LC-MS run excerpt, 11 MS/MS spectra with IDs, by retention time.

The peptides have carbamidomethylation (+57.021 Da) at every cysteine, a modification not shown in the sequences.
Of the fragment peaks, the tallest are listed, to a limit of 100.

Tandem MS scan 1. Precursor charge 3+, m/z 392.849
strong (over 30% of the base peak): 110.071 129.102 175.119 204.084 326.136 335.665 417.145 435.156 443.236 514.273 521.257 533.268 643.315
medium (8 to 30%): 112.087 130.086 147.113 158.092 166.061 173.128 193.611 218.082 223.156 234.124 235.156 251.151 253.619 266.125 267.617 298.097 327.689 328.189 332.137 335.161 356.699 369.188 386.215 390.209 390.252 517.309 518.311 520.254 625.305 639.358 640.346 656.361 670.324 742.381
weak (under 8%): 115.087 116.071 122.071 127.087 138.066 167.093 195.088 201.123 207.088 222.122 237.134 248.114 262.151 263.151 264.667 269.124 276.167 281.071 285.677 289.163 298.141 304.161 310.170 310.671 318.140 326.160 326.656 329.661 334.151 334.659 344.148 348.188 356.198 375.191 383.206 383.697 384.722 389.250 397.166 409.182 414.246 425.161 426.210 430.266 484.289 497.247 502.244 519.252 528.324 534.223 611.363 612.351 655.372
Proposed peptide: HCHVEAGPNR
Estimated confidence: 99%
Other contenders: none
Bond coverage: 8 of 9
Residues whose order the peaks leave open: H1-C2
What each peak is: y1 175.119 | y2 289.163 | y3 386.215 | y3^2 193.611 | y4 443.236 | y4^2 222.122 | y5 514.273 | y6 643.315 | y7 742.381 | b2 298.097 | b3 435.156 | b3^2 218.082 | b4 534.223 | b4^2 267.617 | b5^2 332.137 | y1-17 158.092 | y3-17 369.188 | y4-17 426.210 | y5-17 497.247 | y6-18 625.305 | b3-18 417.145 | int(GPN) 269.124 | int(CHV) 397.166 | imm H 110.071 | imm R-17 112.087

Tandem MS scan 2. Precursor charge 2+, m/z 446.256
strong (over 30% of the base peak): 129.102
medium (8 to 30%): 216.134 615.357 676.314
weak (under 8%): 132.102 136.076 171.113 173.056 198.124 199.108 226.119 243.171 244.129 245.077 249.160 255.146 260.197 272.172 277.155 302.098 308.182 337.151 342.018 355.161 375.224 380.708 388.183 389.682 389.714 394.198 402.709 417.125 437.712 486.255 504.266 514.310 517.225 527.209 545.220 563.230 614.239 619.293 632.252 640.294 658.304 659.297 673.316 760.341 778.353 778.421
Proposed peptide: IYTNKPR
Estimated confidence: 90%
Other contenders: none
Bond coverage: 4 of 6
Source protein: Phospho-2-dehydro-3-deoxyheptonate aldolase (GQ588_09700, A0A857DJV6)
Residues whose order the peaks leave open: N4-K5, P6-R7
What each peak is: y2 272.172 | y4 514.310 | y5 615.357 | y5^2 308.182 | y6 778.421 | y6^2 389.714 | b2 277.155 | y2-17 255.146 | y6-18^2 380.708 | a2 249.160 | imm Y 136.076

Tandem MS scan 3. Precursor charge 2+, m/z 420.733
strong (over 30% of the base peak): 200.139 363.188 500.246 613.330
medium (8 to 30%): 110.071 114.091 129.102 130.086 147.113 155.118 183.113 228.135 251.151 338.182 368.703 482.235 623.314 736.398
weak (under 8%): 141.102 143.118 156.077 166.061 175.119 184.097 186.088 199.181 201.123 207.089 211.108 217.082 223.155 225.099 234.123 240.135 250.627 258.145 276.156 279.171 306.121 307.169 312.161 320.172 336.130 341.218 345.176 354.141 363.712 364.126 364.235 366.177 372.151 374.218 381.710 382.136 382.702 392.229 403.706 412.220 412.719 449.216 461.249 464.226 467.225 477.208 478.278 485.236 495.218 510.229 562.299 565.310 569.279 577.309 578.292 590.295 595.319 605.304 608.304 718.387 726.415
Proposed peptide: NILHSEK
Estimated confidence: 99%
Other contenders: none
Bond coverage: 6 of 6
Residues whose order the peaks leave open: none
What each peak is: y1 147.113 | y2 276.156 | y3 363.188 | y4 500.246 | y4^2 250.627 | y5 613.330 | y5^2 307.169 | y6 726.415 | y6^2 363.712 | b2 228.135 | b3 341.218 | b4 478.278 | b5 565.310 | y1-18 129.102 | y1-17 130.086 | y2-18 258.145 | y3-18 345.176 | y4-18 482.235 | y5-18 595.319 | b2-17 211.108 | b4-17 461.249 | a2 200.139 | parent-17^2 412.220 | int(HS-18) 207.089 | int(SE) 217.082 | int(LH-28) 223.155 | int(HS) 225.099 | int(LH) 251.151 | int(LHS-18) 320.172 | int(HSE-18) 336.130 | int(LHS) 338.182 | int(HSE) 354.141 | int(ILH) 364.235 | int(LHSE) 467.225 | imm H 110.071

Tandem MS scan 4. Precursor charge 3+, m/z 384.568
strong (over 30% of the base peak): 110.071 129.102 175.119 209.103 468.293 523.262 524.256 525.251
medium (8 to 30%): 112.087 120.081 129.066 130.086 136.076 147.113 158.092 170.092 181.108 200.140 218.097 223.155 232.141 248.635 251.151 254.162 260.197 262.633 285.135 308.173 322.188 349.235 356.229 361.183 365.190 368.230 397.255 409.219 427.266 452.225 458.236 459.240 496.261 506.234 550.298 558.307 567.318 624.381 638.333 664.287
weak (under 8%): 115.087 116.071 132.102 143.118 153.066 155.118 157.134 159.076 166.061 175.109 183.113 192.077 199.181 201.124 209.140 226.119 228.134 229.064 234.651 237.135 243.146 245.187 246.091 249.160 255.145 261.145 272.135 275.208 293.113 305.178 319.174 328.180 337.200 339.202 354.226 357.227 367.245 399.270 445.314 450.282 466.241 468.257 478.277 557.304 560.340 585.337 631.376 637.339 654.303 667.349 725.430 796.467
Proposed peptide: KNIATGVAHIK
Estimated confidence: 99%
Other contenders: none
Bond coverage: 9 of 10
Residues whose order the peaks leave open: K1-N2
What each peak is: y1 147.113 | y2 260.197 | y3 397.255 | y4 468.293 | y4^2 234.651 | y6 624.381 | y7 725.430 | y8 796.467 | b2 243.146 | b3 356.229 | b4 427.266 | b6 585.337 | y1-18 129.102 | y1-17 130.086 | y4-18 450.282 | b2-17 226.119 | b3-17 339.202 | a4 399.270 | imm H 110.071

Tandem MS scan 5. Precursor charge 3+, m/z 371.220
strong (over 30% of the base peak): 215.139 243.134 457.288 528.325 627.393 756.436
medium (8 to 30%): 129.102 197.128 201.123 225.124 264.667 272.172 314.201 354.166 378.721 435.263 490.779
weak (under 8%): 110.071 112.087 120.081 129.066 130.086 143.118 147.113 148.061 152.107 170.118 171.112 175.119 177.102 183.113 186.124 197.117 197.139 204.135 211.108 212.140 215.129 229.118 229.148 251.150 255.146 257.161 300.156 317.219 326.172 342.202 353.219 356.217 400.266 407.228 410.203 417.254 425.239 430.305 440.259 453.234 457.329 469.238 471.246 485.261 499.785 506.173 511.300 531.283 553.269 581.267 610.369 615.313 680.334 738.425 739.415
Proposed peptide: LEIEVAGKPR
Estimated confidence: 99%
Other contenders: none
Bond coverage: 9 of 9
Residues whose order the peaks leave open: none
What each peak is: y1 175.119 | y2 272.172 | y3 400.266 | y4 457.288 | y4^2 229.148 | y5 528.325 | y5^2 264.667 | y6 627.393 | y6^2 314.201 | y7 756.436 | y7^2 378.721 | y8^2 435.263 | y9^2 499.785 | b2 243.134 | b3 356.217 | b4 485.261 | y2-17 255.146 | y4-17 440.259 | y5-17 511.300 | y6-17 610.369 | y7-18 738.425 | y7-17 739.415 | y9-18^2 490.779 | b2-18 225.124 | a2 215.139 | int(AG) 129.066 | int(VA-28) 143.118 | int(VA) 171.112 | int(GK) 186.124 | int(EV-28) 201.123 | int(EV-18) 211.108 | int(EV) 229.118 | int(AGK) 257.161 | int(EVA) 300.156 | int(IEV) 342.202 | int(EIEV) 471.246 | imm R-17 112.087
Further peaks fit a co-eluting peptide: LHDSGAVLLGK/3 at m/z 370.55, with y1 147.113 | y2 204.135 | b2 251.150 | y3 317.219 | y4 430.305 | b6 581.267 | b7 680.334

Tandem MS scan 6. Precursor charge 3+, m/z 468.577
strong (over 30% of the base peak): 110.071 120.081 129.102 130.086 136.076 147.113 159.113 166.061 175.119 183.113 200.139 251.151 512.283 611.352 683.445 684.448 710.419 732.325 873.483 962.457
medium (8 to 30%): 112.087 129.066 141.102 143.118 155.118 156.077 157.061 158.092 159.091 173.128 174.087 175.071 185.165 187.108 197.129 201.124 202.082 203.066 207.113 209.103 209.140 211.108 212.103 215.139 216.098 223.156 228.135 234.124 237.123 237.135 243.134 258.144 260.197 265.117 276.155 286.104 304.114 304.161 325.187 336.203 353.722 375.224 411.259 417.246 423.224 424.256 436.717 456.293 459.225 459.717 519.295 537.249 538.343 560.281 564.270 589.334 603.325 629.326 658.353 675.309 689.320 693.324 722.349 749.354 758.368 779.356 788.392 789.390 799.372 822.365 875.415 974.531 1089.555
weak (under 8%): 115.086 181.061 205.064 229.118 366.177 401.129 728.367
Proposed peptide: LNSDTYVVHVEK
Estimated confidence: 99%
Other contenders: none
Bond coverage: 10 of 11
Residues whose order the peaks leave open: L1-N2
What each peak is: y1 147.113 | y2 276.155 | y3 375.224 | y4 512.283 | y5 611.352 | y6 710.419 | y7 873.483 | y8 974.531 | y9 1089.555 | b2 228.135 | y1-18 129.102 | y1-17 130.086 | y2-18 258.144 | b2-17 211.108 | b8-17 875.415 | a2 200.139 | int(SDT-18) 286.104 | int(SDT) 304.114 | int(VVH) 336.203 | int(HVE) 366.177 | imm H 110.071 | imm Y 136.076
Further peaks fit a co-eluting peptide: NLSQSSIDHFEK/3 at m/z 468.90, with y3 423.224 | y4 560.281 | y5 675.309 | y6 788.392 | y8 962.457

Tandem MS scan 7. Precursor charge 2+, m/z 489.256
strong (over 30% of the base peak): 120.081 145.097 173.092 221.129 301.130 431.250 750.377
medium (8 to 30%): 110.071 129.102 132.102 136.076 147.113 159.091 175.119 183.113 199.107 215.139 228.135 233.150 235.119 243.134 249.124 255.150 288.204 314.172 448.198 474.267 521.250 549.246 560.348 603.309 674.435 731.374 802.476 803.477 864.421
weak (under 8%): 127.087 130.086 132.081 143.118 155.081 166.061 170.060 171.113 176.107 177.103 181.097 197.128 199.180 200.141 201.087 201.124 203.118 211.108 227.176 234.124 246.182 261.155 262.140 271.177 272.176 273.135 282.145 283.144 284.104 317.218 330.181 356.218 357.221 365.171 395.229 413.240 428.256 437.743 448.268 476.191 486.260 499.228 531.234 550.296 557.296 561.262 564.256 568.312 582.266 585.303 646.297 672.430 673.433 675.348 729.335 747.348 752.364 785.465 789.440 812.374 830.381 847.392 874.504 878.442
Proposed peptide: LNFEGEIR
Estimated confidence: 99%
Other contenders: none
Bond coverage: 7 of 7
Residues whose order the peaks leave open: none
What each peak is: y1 175.119 | y2 288.204 | y4 474.267 | y5 603.309 | y6 750.377 | y7 864.421 | b2 228.135 | b5 561.262 | y2-17 271.177 | y5-18 585.303 | y7-17 847.392 | b2-17 211.108 | a2 200.141 | imm F 120.081

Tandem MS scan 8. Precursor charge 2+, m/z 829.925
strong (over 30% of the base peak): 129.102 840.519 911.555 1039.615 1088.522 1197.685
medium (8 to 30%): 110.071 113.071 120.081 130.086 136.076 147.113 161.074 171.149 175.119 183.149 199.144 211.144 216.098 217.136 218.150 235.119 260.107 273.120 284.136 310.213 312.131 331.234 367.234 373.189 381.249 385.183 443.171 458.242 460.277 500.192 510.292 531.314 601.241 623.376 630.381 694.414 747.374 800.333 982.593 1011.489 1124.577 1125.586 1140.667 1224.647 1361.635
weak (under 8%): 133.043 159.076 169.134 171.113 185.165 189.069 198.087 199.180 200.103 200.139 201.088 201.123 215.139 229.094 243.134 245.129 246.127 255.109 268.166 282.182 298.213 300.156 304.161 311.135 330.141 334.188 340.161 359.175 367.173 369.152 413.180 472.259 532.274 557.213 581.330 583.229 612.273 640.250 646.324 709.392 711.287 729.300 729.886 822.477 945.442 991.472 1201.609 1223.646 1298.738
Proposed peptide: VVVCIPSGVTDVEER
Estimated confidence: 99%
Other contenders: none
Bond coverage: 8 of 14
Residues whose order the peaks leave open: S7-D11, V12-E13
What each peak is: y1 175.119 | y2 304.161 | y4 532.274 | y9 991.472 | y10 1088.522 | y11 1201.609 | y12 1361.635 | b2 199.144 | b3 298.213 | b4 458.242 | a2 171.149 | imm C(cam) 133.043

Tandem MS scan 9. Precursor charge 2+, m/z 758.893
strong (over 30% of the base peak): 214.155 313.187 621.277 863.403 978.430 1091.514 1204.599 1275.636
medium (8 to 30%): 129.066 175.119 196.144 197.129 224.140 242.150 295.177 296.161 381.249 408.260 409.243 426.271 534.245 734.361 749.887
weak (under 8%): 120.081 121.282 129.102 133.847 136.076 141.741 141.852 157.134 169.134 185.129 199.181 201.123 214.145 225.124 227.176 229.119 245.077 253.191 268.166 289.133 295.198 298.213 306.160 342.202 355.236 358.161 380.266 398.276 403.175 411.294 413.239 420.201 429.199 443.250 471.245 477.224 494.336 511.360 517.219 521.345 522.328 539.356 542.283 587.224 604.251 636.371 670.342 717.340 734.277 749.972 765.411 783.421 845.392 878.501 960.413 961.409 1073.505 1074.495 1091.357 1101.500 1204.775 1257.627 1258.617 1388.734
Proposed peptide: QIALIDEISGGNMR
Estimated confidence: 99%
Other contenders: none
Bond coverage: 12 of 13
Residues whose order the peaks leave open: Q1-I2
What each peak is: y1 175.119 | y2 306.160 | y3 420.201 | y4 477.224 | y5 534.245 | y6 621.277 | y7 734.361 | y8 863.403 | y9 978.430 | y10 1091.514 | y11 1204.599 | y12 1275.636 | b2 242.150 | b3 313.187 | b4 426.271 | b5 539.356 | b7 783.421 | y2-17 289.133 | y3-17 403.175 | y5-17 517.219 | y6-17 604.251 | y7-17 717.340 | y8-18 845.392 | y9-18 960.413 | y9-17 961.409 | y10-18 1073.505 | y10-17 1074.495 | y12-18 1257.627 | y12-17 1258.617 | b2-18 224.140 | b2-17 225.124 | b3-18 295.177 | b3-17 296.161 | b4-18 408.260 | b4-17 409.243 | b5-18 521.345 | b5-17 522.328 | b6-18 636.371 | b7-18 765.411 | b8-18 878.501 | a2 214.155 | a4 398.276 | a5 511.360 | parent-18^2 749.887 | int(IA-28) 157.134 | int(IA) 185.129 | int(LI-28) 199.181 | int(IS) 201.123 | int(LI) 227.176 | int(ID) 229.119 | int(DE) 245.077 | int(IAL) 298.213 | int(LID) 342.202 | int(IDE) 358.161 | int(IALI) 411.294 | int(ALID) 413.239 | int(LIDE) 471.245

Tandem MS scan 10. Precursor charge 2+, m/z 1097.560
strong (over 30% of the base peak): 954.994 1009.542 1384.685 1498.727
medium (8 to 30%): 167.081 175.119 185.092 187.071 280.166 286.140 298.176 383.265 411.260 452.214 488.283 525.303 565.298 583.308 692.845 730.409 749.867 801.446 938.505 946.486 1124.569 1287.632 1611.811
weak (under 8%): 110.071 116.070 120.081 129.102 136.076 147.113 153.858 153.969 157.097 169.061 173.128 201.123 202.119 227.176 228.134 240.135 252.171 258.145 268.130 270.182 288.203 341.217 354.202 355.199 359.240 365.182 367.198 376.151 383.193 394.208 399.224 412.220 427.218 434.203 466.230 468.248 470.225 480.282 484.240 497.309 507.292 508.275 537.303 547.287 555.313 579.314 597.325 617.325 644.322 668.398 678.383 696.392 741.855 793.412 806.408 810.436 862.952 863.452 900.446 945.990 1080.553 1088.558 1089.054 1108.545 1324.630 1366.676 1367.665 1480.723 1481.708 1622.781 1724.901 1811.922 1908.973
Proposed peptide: EGVPSIINPYDAHALEEAIR
Estimated confidence: 99%
Other contenders: none
Bond coverage: 18 of 19
Residues whose order the peaks leave open: E1-G2
What each peak is: y1 175.119 | y2 288.203 | y3 359.240 | y4 488.283 | y5 617.325 | y6 730.409 | y7 801.446 | y8 938.505 | y9 1009.542 | y10 1124.569 | y11 1287.632 | y11^2 644.322 | y12 1384.685 | y12^2 692.845 | y13 1498.727 | y13^2 749.867 | y14 1611.811 | y14^2 806.408 | y15 1724.901 | y15^2 862.952 | y16 1811.922 | y17 1908.973 | y17^2 954.994 | b2 187.071 | b3 286.140 | b4 383.193 | b5 470.225 | b6 583.308 | b7 696.392 | b8 810.436 | y12-18 1366.676 | y12-17 1367.665 | y13-18 1480.723 | y13-17 1481.708 | y17-18^2 945.990 | y17-17^2 946.486 | b2-18 169.061 | b3-18 268.130 | b4-18 365.182 | b5-18 452.214 | b6-18 565.298 | b7-18 678.383 | b8-17 793.412 | a3 258.145 | a4 355.199 | a6 555.313 | a7 668.398 | parent-18^2 1088.558 | parent-17^2 1089.054 | int(GV-28) 129.102 | int(GV) 157.097 | int(PS-18) 167.081 | int(SI-28) 173.128 | int(PS) 185.092 | int(SI) 201.123 | int(II) 227.176 | int(IN) 228.134 | int(PSI-18) 280.166 | int(PSI) 298.176 | int(IIN) 341.217 | int(PYD) 376.151 | int(PSII) 411.260 | int(PSIIN) 525.303 | imm H 110.071 | imm Y 136.076 | y15^2+i 863.452

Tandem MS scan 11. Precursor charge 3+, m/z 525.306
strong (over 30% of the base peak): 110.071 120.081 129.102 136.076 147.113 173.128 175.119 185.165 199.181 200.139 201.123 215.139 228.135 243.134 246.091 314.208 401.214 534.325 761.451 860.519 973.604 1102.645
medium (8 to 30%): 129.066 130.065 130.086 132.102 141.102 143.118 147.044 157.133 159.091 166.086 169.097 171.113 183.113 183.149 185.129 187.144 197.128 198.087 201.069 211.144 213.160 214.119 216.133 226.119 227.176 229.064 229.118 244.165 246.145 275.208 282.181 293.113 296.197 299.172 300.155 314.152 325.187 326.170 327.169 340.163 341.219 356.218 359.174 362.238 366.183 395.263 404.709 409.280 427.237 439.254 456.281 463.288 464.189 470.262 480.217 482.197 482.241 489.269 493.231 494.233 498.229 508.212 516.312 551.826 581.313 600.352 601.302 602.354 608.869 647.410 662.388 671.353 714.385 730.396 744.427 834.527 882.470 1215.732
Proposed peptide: MNIIELVNIATSKK
Estimated confidence: 99%
Other contenders: none
Bond coverage: 12 of 13
Residues whose order the peaks leave open: M1-N2
What each peak is: y1 147.113 | y2 275.208 | y3 362.238 | y4 463.288 | y5 534.325 | y6 647.410 | y7 761.451 | y8 860.519 | y9 973.604 | y10 1102.645 | y10^2 551.826 | y11 1215.732 | b2 246.091 | b3 359.174 | b5 601.302 | b6 714.385 | y1-18 129.102 | y1-17 130.086 | y5-18 516.312 | y7-17 744.427 | b2-17 229.064 | int(NIA) 299.172 | int(NII) 341.219 | int(IIE) 356.218 | int(NIIE) 470.262

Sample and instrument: The digest was prepared with trypsin. Run on Orbitrap Exploris 480, fragmented with HCD.